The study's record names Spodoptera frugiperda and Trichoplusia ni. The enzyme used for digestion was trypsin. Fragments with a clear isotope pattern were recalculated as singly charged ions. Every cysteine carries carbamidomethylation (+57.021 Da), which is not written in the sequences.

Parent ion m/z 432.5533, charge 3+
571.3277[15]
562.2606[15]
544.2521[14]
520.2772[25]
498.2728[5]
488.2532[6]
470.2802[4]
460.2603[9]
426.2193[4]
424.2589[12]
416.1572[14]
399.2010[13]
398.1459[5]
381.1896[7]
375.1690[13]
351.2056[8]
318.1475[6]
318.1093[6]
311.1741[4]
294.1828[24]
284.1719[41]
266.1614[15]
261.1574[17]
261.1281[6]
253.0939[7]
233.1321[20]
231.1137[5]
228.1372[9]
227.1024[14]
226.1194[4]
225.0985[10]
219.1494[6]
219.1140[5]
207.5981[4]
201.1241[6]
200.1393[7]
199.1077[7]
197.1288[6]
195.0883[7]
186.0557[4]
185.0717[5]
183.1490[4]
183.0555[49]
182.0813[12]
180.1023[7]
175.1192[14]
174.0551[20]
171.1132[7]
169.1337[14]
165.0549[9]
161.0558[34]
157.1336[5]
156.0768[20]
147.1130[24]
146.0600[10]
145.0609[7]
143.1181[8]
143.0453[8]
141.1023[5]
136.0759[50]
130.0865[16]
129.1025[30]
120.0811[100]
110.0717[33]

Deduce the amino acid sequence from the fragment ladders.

With a charge of 3+, the precursor at m/z 432.5533 amounts to 1294.638 Da as a neutral molecule.

We read the y series from the C-terminus, starting from water plus a proton (19.018):
y1 147.1130: +128.0952 = K
y2 284.1719: +137.0589 = H
y3 399.2010: +115.0291 = a mass that would fit D
y4 562.2606: +163.0596 = Y
From the last y ion to the intact peptide (MH+): 733.38 = a gap, left open

Starting from a proton (1.007), the b series reads from the N-terminus:
b2 261.1281: +260.1208 = a gap, perhaps L/I + M(+15.99), or P + Y
b3 318.1475: +57.0194 = G
b4 375.1690: +57.0215 = G
b5 488.2532: +113.0842 = L/I

b 488.2532 plus y 562.2606 differs from the neutral mass plus two protons by 246.14 = a gap, perhaps F + V

Result: [260.1208 Da]GGL[246.14 Da]Y[115.0291 Da]HK, incomplete where a mass is shown. Each L may be isoleucine.

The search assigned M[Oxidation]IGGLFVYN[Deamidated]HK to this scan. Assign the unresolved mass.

The gap of 260.1208 is M[Oxidation]I, calculated 260.119.
The gap of 246.14 is FV, calculated 246.137.
The gap of 115.0291 is N[Deamidated], calculated 115.027.
Its calculated mass is 1294.638 Da, and the precursor gives 1294.638.

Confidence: 0.99
Assigned peaks: 110.07 [Imm-H], 120.08 [Imm-F], 129.10 [y1-H2O], 130.09 [y1-NH3], 136.08 [Imm-Y], 147.11 [y1], 197.13 [b2-CH4SO], 233.13 [a2], 261.13 [b2], 266.16 [y2-H2O], 284.17 [y2], 311.17 [b4-CH4SO], 318.15 [b3], 375.17 [b4], 381.19 [y3-H2O], 399.20 [y3], 416.16 [int. YN[Deamidated]H], 460.26 [a5], 488.25 [b5], 544.25 [y4-H2O], 562.26 [y4], 571.33 [b6-CH4SO]